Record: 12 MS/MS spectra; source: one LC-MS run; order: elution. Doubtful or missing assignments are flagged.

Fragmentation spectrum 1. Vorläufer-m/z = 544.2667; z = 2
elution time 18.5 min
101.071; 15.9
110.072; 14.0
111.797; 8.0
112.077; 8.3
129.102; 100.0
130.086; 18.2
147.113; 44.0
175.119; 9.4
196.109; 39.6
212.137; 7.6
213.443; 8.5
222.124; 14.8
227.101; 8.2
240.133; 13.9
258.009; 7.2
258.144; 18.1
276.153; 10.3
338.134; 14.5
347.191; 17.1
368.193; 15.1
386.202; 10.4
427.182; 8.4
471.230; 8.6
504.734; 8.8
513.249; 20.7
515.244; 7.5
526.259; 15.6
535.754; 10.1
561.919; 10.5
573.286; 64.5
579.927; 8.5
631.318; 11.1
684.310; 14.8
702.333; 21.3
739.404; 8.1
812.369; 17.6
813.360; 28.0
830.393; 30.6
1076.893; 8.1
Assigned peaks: 129.102 -> y1-H2O; 573.286 -> y5; 147.113 -> y1; 830.393 -> y7; 813.360 -> y7-NH3; 702.333 -> y6; 130.086 -> y1-NH3; 258.144 -> b2; 812.369 -> b7; 347.191 -> y3; 101.071 -> imm Q; 368.193 -> b3-H2O; 684.310 -> y6-H2O; 240.133 -> b2-H2O; 386.202 -> b3; 276.153 -> y2; 535.754 -> precursor-NH3 2+; 471.230 -> y8-NH3 2+; 427.182 -> internal EPEA; 227.101 -> internal EP; 515.244 -> b4
Call: (fo)-TKQEPEAEK
How sure: 90%
Mods: formylation on the N-terminus; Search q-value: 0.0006

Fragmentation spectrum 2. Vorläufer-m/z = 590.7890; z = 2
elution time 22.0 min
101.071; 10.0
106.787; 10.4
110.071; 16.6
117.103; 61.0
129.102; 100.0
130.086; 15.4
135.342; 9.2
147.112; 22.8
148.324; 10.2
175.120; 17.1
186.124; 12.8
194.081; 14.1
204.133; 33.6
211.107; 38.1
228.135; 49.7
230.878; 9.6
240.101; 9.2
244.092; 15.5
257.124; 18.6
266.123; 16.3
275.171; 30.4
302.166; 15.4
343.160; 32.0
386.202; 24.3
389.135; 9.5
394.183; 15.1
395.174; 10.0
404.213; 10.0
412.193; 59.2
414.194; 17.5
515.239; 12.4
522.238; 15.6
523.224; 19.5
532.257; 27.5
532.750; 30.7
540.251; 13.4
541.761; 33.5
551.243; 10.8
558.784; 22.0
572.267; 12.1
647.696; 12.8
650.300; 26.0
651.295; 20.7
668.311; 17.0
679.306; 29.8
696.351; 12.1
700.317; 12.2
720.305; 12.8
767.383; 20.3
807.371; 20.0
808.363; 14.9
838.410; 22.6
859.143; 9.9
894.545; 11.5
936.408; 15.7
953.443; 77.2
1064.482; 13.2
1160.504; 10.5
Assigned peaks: 953.443 -> y8; 412.193 -> y3; 228.135 -> b2; 211.107 -> b2-NH3; 343.160 -> b3; 386.202 -> a4; 838.410 -> y7; 767.383 -> y6; 523.224 -> y4-NH3; 257.124 -> y2-H2O; 414.194 -> b4; 668.311 -> y5; 110.071 -> imm H; 936.408 -> y8-NH3; 522.238 -> y4-H2O; 394.183 -> y3-H2O; 540.251 -> y4; 1064.482 -> y9-NH3; 101.071 -> imm Q
Call: VQDAVQQHQQ
How sure: 99%
Mods: none; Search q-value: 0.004

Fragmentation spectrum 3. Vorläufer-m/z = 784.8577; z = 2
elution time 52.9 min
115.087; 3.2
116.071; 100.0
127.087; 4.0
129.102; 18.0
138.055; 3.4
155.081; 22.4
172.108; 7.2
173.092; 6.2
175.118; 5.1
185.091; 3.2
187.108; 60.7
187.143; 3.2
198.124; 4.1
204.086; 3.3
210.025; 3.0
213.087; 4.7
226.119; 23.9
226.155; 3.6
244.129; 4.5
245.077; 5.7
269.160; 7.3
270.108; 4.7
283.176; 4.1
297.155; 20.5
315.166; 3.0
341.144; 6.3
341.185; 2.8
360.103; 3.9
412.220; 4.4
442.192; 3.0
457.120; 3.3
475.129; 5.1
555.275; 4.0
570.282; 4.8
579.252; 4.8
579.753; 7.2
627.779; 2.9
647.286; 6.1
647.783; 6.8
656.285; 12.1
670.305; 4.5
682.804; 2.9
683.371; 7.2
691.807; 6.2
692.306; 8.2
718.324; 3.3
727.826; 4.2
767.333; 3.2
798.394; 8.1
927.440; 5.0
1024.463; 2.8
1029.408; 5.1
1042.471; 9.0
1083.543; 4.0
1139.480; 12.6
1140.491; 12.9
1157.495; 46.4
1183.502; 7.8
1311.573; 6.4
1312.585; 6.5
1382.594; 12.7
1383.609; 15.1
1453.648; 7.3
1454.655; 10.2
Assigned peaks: 116.071 -> y1; 187.108 -> y2; 1157.495 -> b10; 226.119 -> internal PGA; 155.081 -> internal PG; 297.155 -> y4-H2O; 1383.609 -> b13 isotope; 1140.491 -> b10-H2O isotope; 1382.594 -> b13; 1139.480 -> b10-H2O; 656.285 -> b12 2+; 1454.655 -> b14 isotope; 1042.471 -> b9; 692.306 -> b13 2+ isotope; 798.394 -> b7; 1453.648 -> b14; 683.371 -> b6; 647.783 -> b12-NH3 2+; 1312.585 -> b12 isotope; 1311.573 -> b12; 341.144 -> internal PDQ; 691.807 -> b13 2+; 647.286 -> b12-H2O 2+; 245.077 -> internal DE; 475.129 -> internal DEDD; 927.440 -> b8; 579.252 -> b10 2+; 570.282 -> b5; 213.087 -> internal PD; 270.108 -> internal DPG; 670.305 -> internal PDQTLD; 412.220 -> y5; 555.275 -> internal PDQTL; 127.087 -> internal PG-CO; 360.103 -> internal DED; 226.155 -> b2; 718.324 -> b14-H2O 2+; 185.091 -> internal PD-CO; 442.192 -> internal PDQT; 315.166 -> y4; 682.804 -> b13-H2O 2+; 627.779 -> b11 2+; 341.185 -> b3; 1024.463 -> b9-H2O
Call: KPDQTLDEDDPGAAP
How sure: 99%
Mods: none; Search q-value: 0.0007

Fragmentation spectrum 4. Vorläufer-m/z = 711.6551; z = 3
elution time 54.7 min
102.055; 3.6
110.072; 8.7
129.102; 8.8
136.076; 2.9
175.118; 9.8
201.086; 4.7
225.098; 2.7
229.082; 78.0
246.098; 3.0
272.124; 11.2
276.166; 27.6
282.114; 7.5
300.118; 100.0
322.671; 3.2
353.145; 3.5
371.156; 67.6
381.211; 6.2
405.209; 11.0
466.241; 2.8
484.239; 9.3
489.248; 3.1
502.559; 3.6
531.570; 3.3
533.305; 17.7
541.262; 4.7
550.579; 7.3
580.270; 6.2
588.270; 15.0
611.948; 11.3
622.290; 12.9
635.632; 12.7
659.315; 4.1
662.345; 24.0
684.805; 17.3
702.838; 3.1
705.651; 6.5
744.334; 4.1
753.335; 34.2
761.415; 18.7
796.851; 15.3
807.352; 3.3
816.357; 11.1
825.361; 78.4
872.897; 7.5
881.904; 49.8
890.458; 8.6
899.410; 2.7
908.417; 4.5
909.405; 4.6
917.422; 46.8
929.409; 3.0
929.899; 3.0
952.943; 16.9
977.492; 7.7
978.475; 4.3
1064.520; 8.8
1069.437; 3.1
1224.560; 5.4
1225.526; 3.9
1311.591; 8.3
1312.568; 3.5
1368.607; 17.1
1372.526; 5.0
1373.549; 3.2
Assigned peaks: 300.118 -> b3; 825.361 -> y15 2+; 229.082 -> b2; 371.156 -> b4; 881.904 -> y16 2+; 917.422 -> y17 2+; 753.335 -> y13 2+; 276.166 -> y2; 662.345 -> y5; 761.415 -> y6; 533.305 -> y4; 684.805 -> y12 2+; 1368.607 -> y12; 952.943 -> y18 2+; 796.851 -> y14 2+; 635.632 -> y18 3+; 611.948 -> y17 3+; 272.124 -> a3; 816.357 -> y15-H2O 2+; 405.209 -> y3; 175.118 -> y1; 484.239 -> b5; 1064.520 -> y9; 110.072 -> imm H; 890.458 -> y7; 1311.591 -> y11; 977.492 -> y8; 872.897 -> y16-H2O 2+; 705.651 -> precursor-H2O 3+; 381.211 -> y6 2+; 1224.560 -> y10; 541.262 -> b6; 201.086 -> a2; 909.405 -> b10; 908.417 -> y17-H2O 2+; 744.334 -> y13-H2O 2+; 102.055 -> imm E; 353.145 -> b4-H2O; 322.671 -> y5-H2O 2+; 489.248 -> y8 2+; 1069.437 -> b11; 225.098 -> internal SH
Call: (fo)-EAAALGSHGSC(cam)SSEVEKETR
How sure: 90%
Mods: formylation on the N-terminus and carbamidomethylation on C11; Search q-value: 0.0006

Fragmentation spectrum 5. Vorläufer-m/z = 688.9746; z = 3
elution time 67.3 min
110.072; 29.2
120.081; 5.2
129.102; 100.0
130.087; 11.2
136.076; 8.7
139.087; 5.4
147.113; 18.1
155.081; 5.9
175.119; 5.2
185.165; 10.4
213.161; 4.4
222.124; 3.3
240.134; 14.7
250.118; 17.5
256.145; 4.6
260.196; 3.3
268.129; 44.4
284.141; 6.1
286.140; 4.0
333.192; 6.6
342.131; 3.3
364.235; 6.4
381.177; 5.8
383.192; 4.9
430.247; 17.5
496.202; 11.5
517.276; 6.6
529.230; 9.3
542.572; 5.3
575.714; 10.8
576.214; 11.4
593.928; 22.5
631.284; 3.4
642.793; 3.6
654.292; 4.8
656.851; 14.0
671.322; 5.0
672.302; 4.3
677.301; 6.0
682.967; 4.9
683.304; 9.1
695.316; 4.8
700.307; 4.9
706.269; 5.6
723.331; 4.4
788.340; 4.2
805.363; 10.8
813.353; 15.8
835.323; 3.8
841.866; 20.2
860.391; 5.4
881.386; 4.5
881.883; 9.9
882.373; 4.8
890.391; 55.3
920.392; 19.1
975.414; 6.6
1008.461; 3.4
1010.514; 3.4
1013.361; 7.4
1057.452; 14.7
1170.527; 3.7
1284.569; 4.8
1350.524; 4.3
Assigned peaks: 129.102 -> y1-H2O; 890.391 -> y15 2+; 268.129 -> b2-H2O; 110.072 -> imm H; 593.928 -> y15 3+; 841.866 -> y14 2+; 920.392 -> y7; 147.113 -> y1; 430.247 -> y3; 813.353 -> y13 2+; 1057.452 -> y8; 496.202 -> internal PGPED; 130.087 -> y1-NH3; 805.363 -> y6; 881.883 -> y15-NH3 2+; 529.230 -> y8 2+; 683.304 -> precursor-NH3 3+; 333.192 -> y2; 517.276 -> y4; 284.141 -> internal PW; 677.301 -> y5; 155.081 -> internal PG; 381.177 -> internal PGPE; 383.192 -> b3; 682.967 -> precursor-H2O 3+; 700.307 -> y11 2+; 1284.569 -> y10; 256.145 -> internal PW-CO; 881.386 -> y15-H2O 2+; 788.340 -> y6-NH3; 286.140 -> b2; 1170.527 -> y9; 642.793 -> y10 2+; 1008.461 -> b9; 342.131 -> internal PED
Call: (fo)-EKPGPEDNLHDQC(cam)SPWK
How sure: 80%
Alternatives: EK(fo)PGPEDNLHDQC(cam)SPWK, probability 10%
The fragments leave the site open.

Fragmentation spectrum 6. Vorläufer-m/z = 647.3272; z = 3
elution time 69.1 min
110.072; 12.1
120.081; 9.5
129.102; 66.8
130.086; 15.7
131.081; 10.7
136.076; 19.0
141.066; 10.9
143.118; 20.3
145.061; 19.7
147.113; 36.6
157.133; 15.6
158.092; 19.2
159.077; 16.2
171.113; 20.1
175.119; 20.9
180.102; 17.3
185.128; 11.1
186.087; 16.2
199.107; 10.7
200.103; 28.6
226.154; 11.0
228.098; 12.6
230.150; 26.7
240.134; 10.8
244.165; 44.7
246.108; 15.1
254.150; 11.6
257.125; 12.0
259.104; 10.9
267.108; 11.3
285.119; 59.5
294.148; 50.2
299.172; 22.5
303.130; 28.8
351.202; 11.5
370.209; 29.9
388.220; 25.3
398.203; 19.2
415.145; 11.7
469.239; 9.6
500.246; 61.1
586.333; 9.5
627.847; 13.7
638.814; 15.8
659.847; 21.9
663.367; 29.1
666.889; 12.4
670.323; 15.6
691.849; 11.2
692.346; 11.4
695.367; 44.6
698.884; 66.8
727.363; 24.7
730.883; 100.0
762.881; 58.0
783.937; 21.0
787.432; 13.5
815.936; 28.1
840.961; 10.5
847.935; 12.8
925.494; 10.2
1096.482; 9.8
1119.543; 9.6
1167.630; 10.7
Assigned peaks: 730.883 -> y13-CH4SO 2+; 129.102 -> y1-H2O; 285.119 -> b4-H2O; 762.881 -> y13 2+; 294.148 -> y2; 695.367 -> y12-CH4SO 2+; 147.113 -> y1; 303.130 -> b4; 815.936 -> y15-CH4SO 2+; 230.150 -> y2-CH4SO; 727.363 -> y12 2+; 659.847 -> y11-CH4SO 2+; 145.061 -> b2; 398.203 -> b5-H2O; 130.086 -> y1-NH3; 246.108 -> b3; 847.935 -> y15 2+; 228.098 -> b3-H2O; 692.346 -> y11 2+ isotope; 691.849 -> y11 2+; 469.239 -> b6-H2O
Call: SGTGIAAM(diox)SVMRPELIM(ox)K
How sure: 20%
Alternatives: SGTGIAAMSVM(diox)RPELIM(ox)K, probability 20%; something else, probability 60%
The fragments leave the site open.

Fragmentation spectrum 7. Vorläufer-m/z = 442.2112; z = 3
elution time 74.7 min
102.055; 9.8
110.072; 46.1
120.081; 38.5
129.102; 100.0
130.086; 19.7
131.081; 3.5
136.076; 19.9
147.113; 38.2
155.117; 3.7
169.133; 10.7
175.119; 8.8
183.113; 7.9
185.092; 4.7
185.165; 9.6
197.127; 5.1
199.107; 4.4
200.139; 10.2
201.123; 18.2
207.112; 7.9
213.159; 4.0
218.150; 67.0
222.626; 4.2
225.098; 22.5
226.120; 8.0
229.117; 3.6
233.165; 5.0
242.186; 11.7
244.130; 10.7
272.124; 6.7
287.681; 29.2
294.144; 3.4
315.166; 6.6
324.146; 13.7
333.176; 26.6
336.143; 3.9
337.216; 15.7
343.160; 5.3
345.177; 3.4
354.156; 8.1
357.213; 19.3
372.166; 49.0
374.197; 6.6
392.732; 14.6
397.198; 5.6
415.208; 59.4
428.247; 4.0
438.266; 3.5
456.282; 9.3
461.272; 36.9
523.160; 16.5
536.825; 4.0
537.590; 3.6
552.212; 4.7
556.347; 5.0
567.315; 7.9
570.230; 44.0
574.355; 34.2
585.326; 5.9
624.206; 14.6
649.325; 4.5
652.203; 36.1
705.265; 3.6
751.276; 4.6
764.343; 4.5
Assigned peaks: 129.102 -> y1-H2O; 218.150 -> y2; 372.166 -> b3; 110.072 -> imm H; 120.081 -> imm F; 147.113 -> y1; 461.272 -> y4; 652.203 -> b5; 574.355 -> y5; 287.681 -> y5 2+; 333.176 -> y3; 225.098 -> b2; 130.086 -> y1-NH3; 357.213 -> internal LKD; 201.123 -> y2-NH3; 523.160 -> b4; 337.216 -> y6 2+; 392.732 -> y7-H2O 2+; 624.206 -> a5; 242.186 -> internal LK; 244.130 -> internal KD; 200.139 -> y2-H2O; 102.055 -> imm E; 185.165 -> internal VL-CO; 456.282 -> internal VLKD; 354.156 -> b3-H2O; 315.166 -> y3-H2O; 556.347 -> y5-H2O; 751.276 -> b6; 222.626 -> y4-NH3 2+; 213.159 -> internal VL; 428.247 -> internal LKDA; 229.117 -> internal EV
Call: HSFC(triox)EVLKDAK
How sure: 90%
Mods: trioxidation on C4; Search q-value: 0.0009

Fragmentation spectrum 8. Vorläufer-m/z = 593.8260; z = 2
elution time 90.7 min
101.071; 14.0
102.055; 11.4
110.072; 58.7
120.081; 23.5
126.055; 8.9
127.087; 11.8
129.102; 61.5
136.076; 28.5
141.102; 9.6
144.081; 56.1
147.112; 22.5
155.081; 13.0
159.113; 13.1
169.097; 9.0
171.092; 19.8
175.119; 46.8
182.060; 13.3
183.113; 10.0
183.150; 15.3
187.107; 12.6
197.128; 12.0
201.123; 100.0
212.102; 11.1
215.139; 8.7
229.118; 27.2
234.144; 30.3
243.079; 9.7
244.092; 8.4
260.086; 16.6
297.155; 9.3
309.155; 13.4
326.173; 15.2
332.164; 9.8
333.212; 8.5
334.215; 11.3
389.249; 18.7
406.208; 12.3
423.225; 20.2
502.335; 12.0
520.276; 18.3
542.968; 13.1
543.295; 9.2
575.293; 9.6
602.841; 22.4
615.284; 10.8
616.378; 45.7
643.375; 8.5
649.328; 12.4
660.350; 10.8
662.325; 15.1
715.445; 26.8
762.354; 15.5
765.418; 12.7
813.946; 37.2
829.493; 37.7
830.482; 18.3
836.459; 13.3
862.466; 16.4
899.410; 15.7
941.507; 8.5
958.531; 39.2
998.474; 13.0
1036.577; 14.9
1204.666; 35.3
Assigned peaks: 201.123 -> a2; 175.119 -> y1; 616.378 -> y5; 958.531 -> y8; 829.493 -> y7; 229.118 -> b2; 715.445 -> y6; 389.249 -> y3; 502.335 -> y4; 941.507 -> y8-NH3
Call: DLQ(deam)NVNITLR
How sure: 75%
Alternatives: DLQN(deam)VNITLR, probability 25%
The fragments leave the site open.

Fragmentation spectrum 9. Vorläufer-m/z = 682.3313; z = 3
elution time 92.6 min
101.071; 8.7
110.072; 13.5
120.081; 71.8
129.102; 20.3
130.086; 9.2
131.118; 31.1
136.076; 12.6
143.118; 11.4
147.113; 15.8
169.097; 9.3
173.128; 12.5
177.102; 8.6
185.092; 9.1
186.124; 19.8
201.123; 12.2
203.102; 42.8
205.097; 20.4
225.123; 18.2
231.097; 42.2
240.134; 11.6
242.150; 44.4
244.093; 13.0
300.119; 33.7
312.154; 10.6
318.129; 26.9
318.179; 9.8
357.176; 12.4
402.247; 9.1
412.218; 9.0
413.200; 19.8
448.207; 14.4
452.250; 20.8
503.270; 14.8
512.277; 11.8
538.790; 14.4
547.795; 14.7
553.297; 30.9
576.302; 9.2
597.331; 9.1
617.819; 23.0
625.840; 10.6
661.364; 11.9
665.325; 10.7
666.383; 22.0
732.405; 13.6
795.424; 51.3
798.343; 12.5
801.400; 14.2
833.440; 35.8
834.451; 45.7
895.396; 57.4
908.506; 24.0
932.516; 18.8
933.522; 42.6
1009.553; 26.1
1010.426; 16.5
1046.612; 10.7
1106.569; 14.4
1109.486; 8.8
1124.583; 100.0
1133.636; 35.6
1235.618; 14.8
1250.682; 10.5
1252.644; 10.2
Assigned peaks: 120.081 -> imm F; 895.396 -> y8; 242.150 -> internal GIA; 452.250 -> y4; 205.097 -> b2; 129.102 -> y1-H2O; 1010.426 -> y9; 147.113 -> y1; 448.207 -> y8 2+; 136.076 -> imm Y; 798.343 -> y7; 201.123 -> y2-NH3; 312.154 -> internal VDP; 318.179 -> b3; 130.086 -> y1-NH3; 1109.486 -> y10; 101.071 -> imm Q; 177.102 -> a2
Call: FGIAAK(cam)YQVDPDAC(cam)FSAK
How sure: 35%
Alternatives: something else, probability 65%

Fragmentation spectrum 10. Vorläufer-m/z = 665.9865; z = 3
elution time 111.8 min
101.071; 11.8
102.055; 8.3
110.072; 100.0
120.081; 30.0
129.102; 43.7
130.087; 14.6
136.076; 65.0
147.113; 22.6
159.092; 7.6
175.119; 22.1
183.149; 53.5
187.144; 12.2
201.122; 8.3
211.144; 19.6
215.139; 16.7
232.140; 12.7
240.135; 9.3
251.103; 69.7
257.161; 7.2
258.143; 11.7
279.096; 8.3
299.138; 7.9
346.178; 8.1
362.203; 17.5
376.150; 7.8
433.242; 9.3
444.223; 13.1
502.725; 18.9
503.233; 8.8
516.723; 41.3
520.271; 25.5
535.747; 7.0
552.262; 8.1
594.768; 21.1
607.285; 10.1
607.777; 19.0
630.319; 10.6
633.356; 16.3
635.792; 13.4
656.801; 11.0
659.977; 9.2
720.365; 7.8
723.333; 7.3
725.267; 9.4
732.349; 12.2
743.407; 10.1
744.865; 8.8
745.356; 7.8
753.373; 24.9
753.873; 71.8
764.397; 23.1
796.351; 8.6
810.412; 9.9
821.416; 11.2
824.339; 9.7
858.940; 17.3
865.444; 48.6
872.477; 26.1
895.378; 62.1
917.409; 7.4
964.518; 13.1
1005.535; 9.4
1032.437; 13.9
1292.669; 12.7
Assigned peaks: 110.072 -> imm H; 251.103 -> a2; 136.076 -> imm Y; 895.378 -> b8; 183.149 -> internal PL-CO; 865.444 -> y8; 129.102 -> y1-H2O; 516.723 -> b9 2+; 520.271 -> y5; 764.397 -> y7; 147.113 -> y1; 211.144 -> internal PL; 607.777 -> b11-H2O 2+; 362.203 -> y3; 633.356 -> y6; 130.087 -> y1-NH3; 1032.437 -> b9; 964.518 -> y9; 101.071 -> imm Q; 258.143 -> y2-NH3; 824.339 -> b7; 725.267 -> b6; 433.242 -> y4; 659.977 -> precursor-H2O 3+; 796.351 -> a7; 279.096 -> b2; 201.122 -> internal VT; 346.178 -> internal TML; 745.356 -> y14-H2O 2+; 376.150 -> b3; 257.161 -> y2-H2O
Call: DYPLPDVAHVTMLSASQK and an aluminium ion in place of three protons (+23.958 Da), position not fixed by the fragments
How sure: 90%

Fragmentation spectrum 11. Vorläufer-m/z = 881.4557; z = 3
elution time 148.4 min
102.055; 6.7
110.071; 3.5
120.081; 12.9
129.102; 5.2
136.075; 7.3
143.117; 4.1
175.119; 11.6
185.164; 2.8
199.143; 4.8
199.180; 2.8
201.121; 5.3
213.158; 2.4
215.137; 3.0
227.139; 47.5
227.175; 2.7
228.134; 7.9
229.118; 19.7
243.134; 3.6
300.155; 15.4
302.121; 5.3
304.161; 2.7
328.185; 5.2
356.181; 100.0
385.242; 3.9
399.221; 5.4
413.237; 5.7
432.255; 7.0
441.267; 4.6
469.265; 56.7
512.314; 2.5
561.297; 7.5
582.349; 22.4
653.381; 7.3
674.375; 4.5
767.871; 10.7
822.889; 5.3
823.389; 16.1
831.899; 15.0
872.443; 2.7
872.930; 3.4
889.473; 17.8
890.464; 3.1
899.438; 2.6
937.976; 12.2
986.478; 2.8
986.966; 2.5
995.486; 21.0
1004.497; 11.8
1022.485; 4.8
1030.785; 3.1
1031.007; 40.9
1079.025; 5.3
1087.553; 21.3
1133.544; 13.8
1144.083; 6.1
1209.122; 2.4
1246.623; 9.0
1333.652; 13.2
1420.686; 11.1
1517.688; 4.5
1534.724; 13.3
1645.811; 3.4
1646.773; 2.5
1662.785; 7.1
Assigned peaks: 356.181 -> b3; 469.265 -> b4; 227.139 -> b2; 1031.007 -> y18 2+; 582.349 -> b5; 1087.553 -> y19 2+; 995.486 -> y17 2+; 229.118 -> internal VE; 889.473 -> y7; 823.389 -> y14-NH3 2+; 300.155 -> internal LAD; 831.899 -> y14 2+; 1133.544 -> y9; 1534.724 -> y13; 1333.652 -> y11; 937.976 -> y16 2+; 1004.497 -> y8; 175.119 -> y1; 1420.686 -> y12; 767.871 -> y13 2+; 1246.623 -> y10; 228.134 -> internal VQ; 561.297 -> y4; 653.381 -> b6; 1662.785 -> y14; 432.255 -> y3; 102.055 -> imm E; 1144.083 -> y20 2+; 413.237 -> internal LLAD; 399.221 -> internal ADIV; 822.889 -> y14-H2O 2+; 1079.025 -> y19-NH3 2+; 201.121 -> internal SL; 328.185 -> a3; 199.143 -> a2; 1022.485 -> y18-NH3 2+; 441.267 -> a4; 1517.688 -> y13-NH3; 674.375 -> y5; 243.134 -> internal EL; 872.930 -> y15-NH3 2+; 215.137 -> internal EL-CO; 199.180 -> internal LL-CO; 185.164 -> internal IV-CO; 986.478 -> y8-H2O; 227.175 -> internal LL; 872.443 -> y7-NH3; 304.161 -> y2; 986.966 -> y17-NH3 2+; 213.158 -> internal IV
Call: (fo)-VVELLADIVQNSSLEDSQIEKER
How sure: 90%
Mods: formylation on the N-terminus; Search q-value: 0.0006

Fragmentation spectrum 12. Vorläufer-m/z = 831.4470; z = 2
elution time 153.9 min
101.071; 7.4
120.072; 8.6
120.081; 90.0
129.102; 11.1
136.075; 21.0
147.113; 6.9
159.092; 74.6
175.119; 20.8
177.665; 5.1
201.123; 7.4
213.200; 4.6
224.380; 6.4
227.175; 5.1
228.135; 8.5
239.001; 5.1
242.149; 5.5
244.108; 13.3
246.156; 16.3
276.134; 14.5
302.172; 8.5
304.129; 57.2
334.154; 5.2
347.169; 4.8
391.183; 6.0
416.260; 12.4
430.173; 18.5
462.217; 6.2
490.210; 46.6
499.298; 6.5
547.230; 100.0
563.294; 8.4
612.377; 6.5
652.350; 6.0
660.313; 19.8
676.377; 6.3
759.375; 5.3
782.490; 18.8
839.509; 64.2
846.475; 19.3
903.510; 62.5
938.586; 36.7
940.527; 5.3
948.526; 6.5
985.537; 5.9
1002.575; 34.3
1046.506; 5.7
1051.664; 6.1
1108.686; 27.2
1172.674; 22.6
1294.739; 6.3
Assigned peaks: 547.230 -> b5; 120.081 -> imm F; 159.092 -> imm W; 839.509 -> y9-CH4SO; 903.510 -> y9; 304.129 -> b3; 490.210 -> b4; 1002.575 -> y10; 1108.686 -> y12-CH4SO; 1172.674 -> y12; 175.119 -> y1; 660.313 -> b6; 846.475 -> y8; 782.490 -> y8-CH4SO; 246.156 -> y2; 276.134 -> a3; 244.108 -> internal WG; 416.260 -> y4; 228.135 -> internal GGL; 563.294 -> y5; 499.298 -> y5-CH4SO; 676.377 -> y6; 1051.664 -> y11-CH4SO; 985.537 -> y10-NH3; 242.149 -> internal GLA; 759.375 -> b7; 334.154 -> internal FW; 227.175 -> internal LL
Call: (fo)-GAFWGLVGGLLM(ox)GLAR
How sure: 90%
Mods: formylation on the N-terminus and oxidation on M12; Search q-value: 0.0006

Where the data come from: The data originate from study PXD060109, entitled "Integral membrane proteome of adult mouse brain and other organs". The sample was obtained from Mus musculus. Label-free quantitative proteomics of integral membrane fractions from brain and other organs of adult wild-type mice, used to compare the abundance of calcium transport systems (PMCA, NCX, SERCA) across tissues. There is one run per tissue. Sample conditions: genotype: wild type; material: kidney; extract: integral membrane fraction (carbonate-extracted); time: adult. Enzymatic digestion was performed using trypsin.